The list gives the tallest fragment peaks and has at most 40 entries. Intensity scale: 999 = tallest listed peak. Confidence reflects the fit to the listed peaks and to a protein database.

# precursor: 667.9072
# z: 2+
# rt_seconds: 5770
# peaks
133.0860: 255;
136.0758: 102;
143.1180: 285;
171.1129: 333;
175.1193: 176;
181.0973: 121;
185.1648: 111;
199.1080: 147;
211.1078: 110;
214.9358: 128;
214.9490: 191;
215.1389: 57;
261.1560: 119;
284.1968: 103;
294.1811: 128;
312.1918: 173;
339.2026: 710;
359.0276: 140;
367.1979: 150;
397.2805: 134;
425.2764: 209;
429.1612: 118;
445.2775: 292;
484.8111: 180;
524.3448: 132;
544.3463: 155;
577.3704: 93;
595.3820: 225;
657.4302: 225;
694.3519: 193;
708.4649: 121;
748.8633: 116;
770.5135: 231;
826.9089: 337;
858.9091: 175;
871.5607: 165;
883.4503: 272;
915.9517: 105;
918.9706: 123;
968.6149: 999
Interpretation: (-17.03)-QVGVPTILVALNK
Probability correct: 99%
Alternatives: -
Precursor error: +2.2 ppm
Backbone bonds with an ion: 8 of 12
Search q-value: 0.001
Observed mass: 1333.800 Da
Order not shown by the fragments: Q1-V2, G3-V4, A10-L11, N12-K13
Peaks accounted for:
- y2, 261.1560
- y4, 445.2775
- y5, 544.3463
- y6, 657.4302
- y7, 770.5135
- y8, 871.5607
- y9, 968.6149
- y9++, 484.8111
- b2, 211.1078
- b4, 367.1979
- a4, 339.2026
- int LVA, 284.1968
- int PTI-H2O, 294.1811
- int PTI, 312.1918
- int ILVA, 397.2805
- int PTIL, 425.2764
- int PTILV, 524.3448
- int PTILVA, 595.3820

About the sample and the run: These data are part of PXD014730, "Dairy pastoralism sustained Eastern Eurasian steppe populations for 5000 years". The sample: organism: Homo sapiens (ancient); material: dental calculus; extract: demineralized, SP3 protein extraction. Enzymatic digestion was performed using trypsin. Instrument: Q Exactive.